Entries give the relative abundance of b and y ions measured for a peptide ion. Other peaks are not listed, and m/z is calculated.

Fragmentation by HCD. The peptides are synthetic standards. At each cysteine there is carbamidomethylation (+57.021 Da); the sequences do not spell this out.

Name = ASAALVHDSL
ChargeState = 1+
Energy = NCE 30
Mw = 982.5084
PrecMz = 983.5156
[230.11, 79] "b3"
[301.15, 207] "b4"
[414.23, 373] "b5"
[471.22, 999] "y4"
[513.30, 142] "b6"
[570.29, 232] "y5"
[650.36, 212] "b7"
[683.37, 116] "y6"
[754.41, 85] "y7"
[765.39, 306] "b8"
[852.42, 146] "b9"
//

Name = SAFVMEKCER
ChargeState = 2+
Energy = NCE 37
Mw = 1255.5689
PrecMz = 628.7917
[159.08, 191] "b2"
[175.12, 170] "y1"
[304.16, 46] "y2"
[306.14, 510] "b3"
[361.17, 18] "y5(2+)"
[405.21, 65] "b4"
[426.69, 165] "y6(2+)"
[464.19, 153] "y3"
[476.22, 113] "y7(2+)"
[536.25, 6] "b5"
[549.76, 75] "y8(2+)"
[585.28, 24] "y9(2+)"
[592.29, 374] "y4"
[721.33, 425] "y5"
[852.37, 999] "y6"
[951.44, 384] "y7"
[953.42, 3] "b8"
[1098.51, 132] "y8"
[1169.54, 4] "y9"
//

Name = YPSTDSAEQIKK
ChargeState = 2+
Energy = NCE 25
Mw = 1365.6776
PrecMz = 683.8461
[147.11, 96] "y1"
[261.12, 164] "b2"
[275.21, 87] "y2"
[348.16, 71] "b3"
[388.29, 26] "y3"
[449.20, 28] "b4"
[510.27, 17] "y9(2+)"
[516.35, 40] "y4"
[553.79, 215] "y10(2+)"
[564.23, 95] "b5"
[602.31, 999] "y11(2+)"
[645.39, 36] "y5"
[651.26, 13] "b6"
[716.43, 35] "y6"
[722.30, 17] "b7"
[803.46, 114] "y7"
[851.34, 38] "b8"
[918.49, 121] "y8"
[979.40, 43] "b9"
[1019.54, 113] "y9"
[1092.48, 134] "b10"
[1106.57, 353] "y10"
[1203.62, 51] "y11"
[1220.58, 61] "b11"
//

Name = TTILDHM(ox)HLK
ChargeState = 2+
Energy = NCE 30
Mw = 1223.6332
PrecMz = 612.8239
[147.11, 347] "y1"
[203.10, 811] "b2"
[260.20, 236] "y2"
[316.19, 314] "b3"
[341.18, 99] "y5(2+)"
[341.18, 99] "b6(2+)"
[397.26, 215] "y3"
[398.69, 47] "y6(2+)"
[429.27, 40] "b4"
[455.23, 328] "y7(2+)"
[483.23, 281] "b8(2+)"
[511.78, 733] "y8(2+)"
[539.77, 188] "b9(2+)"
[544.29, 290] "y4"
[544.30, 290] "b5"
[562.30, 387] "y9(2+)"
[681.35, 740] "y5"
[681.36, 740] "b6"
[796.38, 739] "y6"
[828.39, 110] "b7"
[909.46, 999] "y7"
[965.45, 288] "b8"
[1022.55, 418] "y8"
[1078.54, 134] "b9"
//

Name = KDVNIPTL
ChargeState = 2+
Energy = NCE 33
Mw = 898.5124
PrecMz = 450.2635
[132.10, 408] "y1"
[229.12, 8] "b4(2+)"
[233.15, 350] "y2"
[244.13, 123] "b2"
[330.20, 481] "y3"
[334.19, 10] "b6(2+)"
[343.20, 126] "b3"
[384.72, 8] "b7(2+)"
[457.24, 183] "b4"
[570.32, 999] "b5"
[667.38, 50] "b6"
[768.43, 107] "b7"
//

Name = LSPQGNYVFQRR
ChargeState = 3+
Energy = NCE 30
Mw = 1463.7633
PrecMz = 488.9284
[175.12, 74] "y1"
[201.12, 131] "b2"
[434.74, 8] "y6(2+)"
[491.76, 17] "y7(2+)"
[520.28, 388] "y8(2+)"
[584.30, 469] "y9(2+)"
[606.35, 17] "y4"
[632.83, 999] "y10(2+)"
[676.35, 189] "y11(2+)"
//

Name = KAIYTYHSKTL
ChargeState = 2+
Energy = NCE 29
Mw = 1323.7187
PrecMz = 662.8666
[200.14, 104] "b2"
[233.15, 215] "y2"
[313.22, 325] "b3"
[361.24, 98] "y3"
[448.28, 213] "y4"
[476.29, 148] "b4"
[482.75, 89] "b8(2+)"
[546.80, 999] "b9(2+)"
[563.30, 104] "y9(2+)"
[585.34, 177] "y5"
[597.32, 714] "b10(2+)"
[740.40, 75] "b6"
[748.40, 127] "y6"
[849.45, 332] "y7"
[877.46, 153] "b7"
[964.49, 241] "b8"
[1012.51, 462] "y8"
[1092.58, 183] "b9"
[1125.59, 451] "y9"
[1196.63, 336] "y10"
//

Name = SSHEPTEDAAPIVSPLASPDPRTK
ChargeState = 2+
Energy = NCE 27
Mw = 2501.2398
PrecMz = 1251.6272
[312.13, 79] "b3"
[441.17, 296] "b4"
[501.31, 999] "y4"
[713.39, 45] "y6"
[768.32, 28] "b7"
[800.43, 25] "y7"
[883.34, 66] "b8"
[954.38, 61] "b9"
[1025.42, 211] "b10"
[1031.54, 41] "y20(2+)"
[1081.60, 66] "y10"
[1164.60, 26] "y22(2+)"
[1168.63, 114] "y11"
[1267.70, 31] "y12"
[1334.62, 36] "b13"
[1477.84, 109] "y14"
[1548.87, 48] "y15"
[1619.91, 50] "y16"
//